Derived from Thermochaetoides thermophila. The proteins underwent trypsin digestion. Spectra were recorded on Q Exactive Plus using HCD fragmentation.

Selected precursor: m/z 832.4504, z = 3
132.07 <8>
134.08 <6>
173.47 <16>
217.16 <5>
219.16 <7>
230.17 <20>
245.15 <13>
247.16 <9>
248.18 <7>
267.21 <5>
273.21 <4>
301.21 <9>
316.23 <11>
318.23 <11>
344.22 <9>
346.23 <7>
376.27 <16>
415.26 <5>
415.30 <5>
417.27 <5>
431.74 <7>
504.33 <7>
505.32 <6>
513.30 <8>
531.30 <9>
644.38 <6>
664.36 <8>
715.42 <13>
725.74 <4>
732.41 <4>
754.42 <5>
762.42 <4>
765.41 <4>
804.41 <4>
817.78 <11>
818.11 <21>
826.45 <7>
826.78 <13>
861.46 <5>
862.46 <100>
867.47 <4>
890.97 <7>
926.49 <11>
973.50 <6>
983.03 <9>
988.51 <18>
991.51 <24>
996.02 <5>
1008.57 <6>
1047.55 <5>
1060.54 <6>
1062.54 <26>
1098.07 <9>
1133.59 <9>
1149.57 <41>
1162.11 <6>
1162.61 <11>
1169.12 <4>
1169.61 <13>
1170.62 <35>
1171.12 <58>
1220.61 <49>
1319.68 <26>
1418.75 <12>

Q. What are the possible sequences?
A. [TMT6plex]-ATEIAPGRPGNLTPEQEEK[TMT6plex] (confidence 99%)

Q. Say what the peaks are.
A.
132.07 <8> ?
134.08 <6> ?
173.47 <16> ?
217.16 <5> ?
219.16 <7> ?
230.17 <20> whole tag
245.15 <13> ?
247.16 <9> ?
248.18 <7> ?
267.21 <5> ?
273.21 <4> a1
301.21 <9> b1
316.23 <11> ?
318.23 <11> ?
344.22 <9> ?
346.23 <7> ?
376.27 <16> y1
415.26 <5> ?
415.30 <5> ?
417.27 <5> ?
431.74 <7> ?
504.33 <7> ?
505.32 <6> y2
513.30 <8> b8++
531.30 <9> b3
644.38 <6> b4
664.36 <8> ?
715.42 <13> b5
725.74 <4> ?
732.41 <4> ?
754.42 <5> b13++
762.42 <4> y4
765.41 <4> ?
804.41 <4> ?
817.78 <11> ?
818.11 <21> ?
826.45 <7> parent-H2O+++
826.78 <13> parent-NH3+++
861.46 <5> ?
862.46 <100> ?
867.47 <4> b15++
890.97 <7> y14++
926.49 <11> y15++
973.50 <6> ?
983.03 <9> y16++
988.51 <18> y6
991.51 <24> ?
996.02 <5> b17++
1008.57 <6> b8-NH3
1047.55 <5> y17++
1060.54 <6> b18++
1062.54 <26> ?
1098.07 <9> y18++
1133.59 <9> ?
1149.57 <41> ?
1162.11 <6> ?
1162.61 <11> ?
1169.12 <4> ?
1169.61 <13> ?
1170.62 <35> ?
1171.12 <58> ?
1220.61 <49> ?
1319.68 <26> ?
1418.75 <12> ?

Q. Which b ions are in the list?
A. b1, b3, b4, b5, b8, b13, b15, b17 and b18.

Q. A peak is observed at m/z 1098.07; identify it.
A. m/z 1098.07 is assigned as y18++, that is, the last 18 residues (TEIAPGRPGNLTPEQEEK), charge 2+.

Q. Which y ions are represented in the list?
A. y1, y2, y4, y6, y14, y15, y16, y17 and y18.